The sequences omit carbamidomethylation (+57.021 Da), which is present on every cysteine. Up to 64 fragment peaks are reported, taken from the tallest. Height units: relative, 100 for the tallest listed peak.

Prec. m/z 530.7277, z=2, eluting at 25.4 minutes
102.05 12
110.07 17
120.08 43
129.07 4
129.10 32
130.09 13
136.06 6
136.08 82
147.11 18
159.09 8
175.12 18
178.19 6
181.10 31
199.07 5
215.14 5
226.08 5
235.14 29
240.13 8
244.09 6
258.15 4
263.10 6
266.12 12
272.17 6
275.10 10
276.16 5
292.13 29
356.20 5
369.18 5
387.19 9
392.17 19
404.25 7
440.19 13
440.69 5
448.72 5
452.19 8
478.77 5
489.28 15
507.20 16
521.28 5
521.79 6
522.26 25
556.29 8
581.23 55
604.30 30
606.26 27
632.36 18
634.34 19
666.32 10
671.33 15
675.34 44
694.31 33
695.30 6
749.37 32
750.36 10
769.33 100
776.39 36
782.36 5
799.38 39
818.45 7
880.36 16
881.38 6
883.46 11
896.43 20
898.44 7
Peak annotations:
175.12 y1 +R
392.17 y3 +CG
507.20 y4 +D
606.26 y5 +V
769.33 y6 +Y
292.13 b2 +YQ
880.36 y7-NH3
440.19 y7-H2O++
275.10 b2-NH3
136.08 imm. Y
Peptide candidates: {"YQYVDCGR": "99%"}
Monoisotopic mass: 1059.4444 Da; Precursor error: -3.3 ppm; Matched intensity: 29%; Bond coverage: 5 of 7; Taxon: Homo sapiens
Likely also present: HQEGEIFDTEKEK, charge 3, m/z 530.58; its peaks: y1 147.11, b2 266.12, y2 276.16, y3 404.25, b4 452.19, b5 581.23, y5 634.34, b6 694.31, y6 749.37

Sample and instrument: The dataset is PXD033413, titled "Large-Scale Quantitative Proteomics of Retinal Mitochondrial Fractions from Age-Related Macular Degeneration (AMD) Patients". Species of origin: Homo sapiens. Recorded for this sample: material: retinal pigment epithelium, organelle-enriched fraction; clinical group: no AMD (Minnesota Grading System stage 1). Digestion of the proteins employed trypsin. Spectrometer: Orbitrap Fusion Lumos.